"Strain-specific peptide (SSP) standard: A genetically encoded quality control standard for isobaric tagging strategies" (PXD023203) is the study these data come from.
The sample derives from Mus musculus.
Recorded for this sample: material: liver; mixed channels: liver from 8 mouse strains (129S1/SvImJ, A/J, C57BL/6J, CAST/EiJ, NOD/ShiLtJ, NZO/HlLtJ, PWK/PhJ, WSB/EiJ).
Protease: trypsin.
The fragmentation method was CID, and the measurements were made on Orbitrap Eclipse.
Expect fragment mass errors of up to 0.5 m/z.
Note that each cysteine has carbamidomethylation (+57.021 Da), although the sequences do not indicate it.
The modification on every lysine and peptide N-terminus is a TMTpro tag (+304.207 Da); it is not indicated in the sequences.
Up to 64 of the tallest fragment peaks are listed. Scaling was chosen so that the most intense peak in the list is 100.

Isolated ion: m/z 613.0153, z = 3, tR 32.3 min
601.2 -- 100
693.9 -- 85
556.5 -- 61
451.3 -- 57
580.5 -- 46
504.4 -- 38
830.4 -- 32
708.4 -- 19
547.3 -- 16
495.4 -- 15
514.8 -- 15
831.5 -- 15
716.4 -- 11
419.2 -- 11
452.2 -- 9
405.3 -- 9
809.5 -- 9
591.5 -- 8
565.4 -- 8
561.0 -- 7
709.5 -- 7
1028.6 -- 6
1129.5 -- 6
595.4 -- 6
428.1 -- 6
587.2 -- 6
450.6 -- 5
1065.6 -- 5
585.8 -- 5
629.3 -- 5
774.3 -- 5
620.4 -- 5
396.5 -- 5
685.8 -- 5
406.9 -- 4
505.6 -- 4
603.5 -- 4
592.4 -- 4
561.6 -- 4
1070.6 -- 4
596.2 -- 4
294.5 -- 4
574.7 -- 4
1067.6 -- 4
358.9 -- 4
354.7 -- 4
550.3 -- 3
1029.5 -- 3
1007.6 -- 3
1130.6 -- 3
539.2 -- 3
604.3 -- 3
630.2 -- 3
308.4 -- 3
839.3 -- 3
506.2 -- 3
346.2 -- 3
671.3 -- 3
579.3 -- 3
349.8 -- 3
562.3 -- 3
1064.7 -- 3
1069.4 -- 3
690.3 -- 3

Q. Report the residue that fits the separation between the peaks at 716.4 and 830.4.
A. Gap of 114.0 observed, consistent with residue mass 114.0 for asparagine (N).

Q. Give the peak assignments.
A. 693.9 b10 2+, 556.5 b8-H2O 2+, 451.3 y1, 580.5 y2, 504.4 y6 2+, 830.4 b5, 708.4 y3, 495.4 y6-H2O 2+, 514.8 b7 2+, 831.5 b5 isotope, 716.4 b4, 419.2 b1, 452.2 y1 isotope, 405.3 y4 2+, 809.5 y4, 565.4 b8 2+, 709.5 y3 isotope, 1028.6 b7, 629.3 b9 2+, 1029.5 b7 isotope, 1007.6 y6, 562.3 y2-H2O

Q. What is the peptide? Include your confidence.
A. NPVTNPTTQEK
Confidence: high, 99%

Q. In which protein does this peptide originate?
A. Solute carrier organic anion transporter family member 1B2 (Slco1b2, Q9JJL3), residues 301 to 311.